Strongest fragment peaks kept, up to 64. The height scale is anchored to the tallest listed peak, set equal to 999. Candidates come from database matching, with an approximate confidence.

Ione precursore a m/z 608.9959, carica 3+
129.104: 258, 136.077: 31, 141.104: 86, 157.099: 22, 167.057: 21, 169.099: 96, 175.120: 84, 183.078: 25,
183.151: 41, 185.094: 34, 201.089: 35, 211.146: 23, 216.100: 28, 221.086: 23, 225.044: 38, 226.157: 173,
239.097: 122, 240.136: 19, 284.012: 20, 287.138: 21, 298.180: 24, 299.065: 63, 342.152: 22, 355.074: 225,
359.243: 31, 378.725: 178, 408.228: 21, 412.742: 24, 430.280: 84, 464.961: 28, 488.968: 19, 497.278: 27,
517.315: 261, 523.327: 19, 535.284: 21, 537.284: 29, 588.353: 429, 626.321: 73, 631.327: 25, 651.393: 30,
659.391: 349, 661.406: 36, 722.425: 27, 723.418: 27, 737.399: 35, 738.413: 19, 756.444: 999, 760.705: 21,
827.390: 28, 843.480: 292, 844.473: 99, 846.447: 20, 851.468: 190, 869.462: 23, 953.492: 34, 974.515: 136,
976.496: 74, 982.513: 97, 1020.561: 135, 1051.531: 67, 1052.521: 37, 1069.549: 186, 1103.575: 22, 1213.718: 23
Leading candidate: PKPLSQAEMSPAASAAIR - 99%
Mods: none; Calculated monoisotopic mass: 1823.9564 Da; Mass error: +5.2 ppm; Share of listed intensity explained: 73%; Cleavages seen: 13 of 17; Measured neutral mass: 1823.966 Da; Residues whose order the peaks leave open: P1-K2, P3-S5, A16-I17
Assigned peaks: 175.120 (y1 +R), 359.243 (y3 +AI), 430.280 (y4 +A), 517.315 (y5 +S), 588.353 (y6 +A), 659.391 (y7 +A), 756.444 (y8 +P), 378.725 (y8 2+), 843.480 (y9 +S), 974.515 (y10 +M), 1103.575 (y11 +E), 226.157 (b2 +PK), 523.327 (b5 +PLS), 651.393 (b6 +Q), 722.425 (b7 +A), 851.468 (b8 +E), 982.513 (b9 +M), 1069.549 (b10 +S), 1051.531 (b10-H2O), 1052.521 (b10-NH3), 141.104 (PA-CO internal), 157.099 (SP-CO internal), 169.099 (PA internal), 183.078 (AE-H2O internal), 183.151 (PL-CO internal), 185.094 (SP internal), 201.089 (AE internal), 211.146 (PL internal), 216.100 (SQ internal), 240.136 (PAA internal), 287.138 (SQA internal), 298.180 (PLS internal), 497.278 (PLSQA internal), 626.321 (PLSQAE internal)

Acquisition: The sample was obtained from Homo sapiens. The sample was digested using trypsin. The method of fragmentation was HCD.